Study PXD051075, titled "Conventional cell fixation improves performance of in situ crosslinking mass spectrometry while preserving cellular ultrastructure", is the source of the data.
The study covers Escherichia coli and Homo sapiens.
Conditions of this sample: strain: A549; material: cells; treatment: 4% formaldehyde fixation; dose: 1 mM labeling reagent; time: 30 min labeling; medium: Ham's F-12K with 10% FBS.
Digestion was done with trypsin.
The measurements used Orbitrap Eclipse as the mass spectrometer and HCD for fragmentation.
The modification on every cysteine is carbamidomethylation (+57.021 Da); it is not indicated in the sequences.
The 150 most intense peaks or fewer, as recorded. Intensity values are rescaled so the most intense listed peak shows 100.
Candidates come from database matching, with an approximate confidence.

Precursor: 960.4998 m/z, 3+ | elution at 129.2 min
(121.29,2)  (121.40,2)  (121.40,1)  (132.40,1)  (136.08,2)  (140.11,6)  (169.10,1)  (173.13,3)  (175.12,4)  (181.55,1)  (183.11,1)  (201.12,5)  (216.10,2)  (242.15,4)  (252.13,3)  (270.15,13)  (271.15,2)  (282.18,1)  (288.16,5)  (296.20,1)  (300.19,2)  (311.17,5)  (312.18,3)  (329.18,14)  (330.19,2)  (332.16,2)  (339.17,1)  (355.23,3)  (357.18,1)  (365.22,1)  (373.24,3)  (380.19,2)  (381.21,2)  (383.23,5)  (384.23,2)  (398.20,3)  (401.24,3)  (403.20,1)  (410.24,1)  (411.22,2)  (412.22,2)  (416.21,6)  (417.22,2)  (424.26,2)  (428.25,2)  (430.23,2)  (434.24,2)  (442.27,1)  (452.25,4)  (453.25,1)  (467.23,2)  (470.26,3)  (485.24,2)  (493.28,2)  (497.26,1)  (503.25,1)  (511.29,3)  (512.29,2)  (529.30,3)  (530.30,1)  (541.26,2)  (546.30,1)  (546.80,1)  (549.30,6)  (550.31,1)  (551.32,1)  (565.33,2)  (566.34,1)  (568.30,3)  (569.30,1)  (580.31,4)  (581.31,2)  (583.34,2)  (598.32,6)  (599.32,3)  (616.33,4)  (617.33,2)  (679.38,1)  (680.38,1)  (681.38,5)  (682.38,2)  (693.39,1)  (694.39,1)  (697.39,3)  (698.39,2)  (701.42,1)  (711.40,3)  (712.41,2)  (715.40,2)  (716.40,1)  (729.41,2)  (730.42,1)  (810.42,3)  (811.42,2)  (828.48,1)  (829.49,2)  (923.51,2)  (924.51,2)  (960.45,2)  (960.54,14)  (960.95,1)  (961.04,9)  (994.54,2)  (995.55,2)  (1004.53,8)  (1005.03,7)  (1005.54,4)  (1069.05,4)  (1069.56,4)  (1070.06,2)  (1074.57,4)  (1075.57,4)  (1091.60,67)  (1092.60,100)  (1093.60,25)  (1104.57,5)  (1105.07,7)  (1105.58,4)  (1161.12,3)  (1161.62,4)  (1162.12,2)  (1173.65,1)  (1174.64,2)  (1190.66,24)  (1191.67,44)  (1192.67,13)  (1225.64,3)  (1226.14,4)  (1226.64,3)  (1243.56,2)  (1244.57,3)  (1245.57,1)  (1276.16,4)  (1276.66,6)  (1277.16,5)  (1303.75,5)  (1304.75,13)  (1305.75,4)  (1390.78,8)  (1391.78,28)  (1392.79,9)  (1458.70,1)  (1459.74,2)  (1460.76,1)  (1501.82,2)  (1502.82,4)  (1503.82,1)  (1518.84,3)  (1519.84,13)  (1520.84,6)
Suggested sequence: SGK(prop)TELAEPIAIRPTSETVMYPAYAK (toss-up)
Ion assignments:
mz,ion
329.18,b3
1519.84,b14
1004.53,y18 2+
1105.07,y20 2+ isotope
1005.03,y18 2+ isotope
549.30,y5
1276.66,y23 2+ isotope
1520.84,b14 isotope
311.17,b3-H2O
1104.57,y20 2+
1277.16,y23 2+ 2nd isotope
201.12,y2-NH3
1161.62,y21 2+ isotope
452.25,y4
1069.05,y19 2+
1226.14,y22 2+ isotope
1276.16,y23 2+
1069.56,y19 2+ isotope
1105.58,y20 2+ 2nd isotope
1502.82,b14-NH3
1005.54,y18 2+ 2nd isotope
1161.12,y21 2+
1226.64,y22 2+ 2nd isotope
1225.64,y22 2+
1162.12,y21 2+ 2nd isotope
330.19,b3 isotope
541.26,b5-H2O
381.21,y3
434.24,y4-H2O
412.22,b4-H2O
1070.06,y19 2+ 2nd isotope
430.23,b4
136.08,imm. Y
1503.82,b14-NH3 isotope
453.25,y4 isotope
550.31,y5 isotope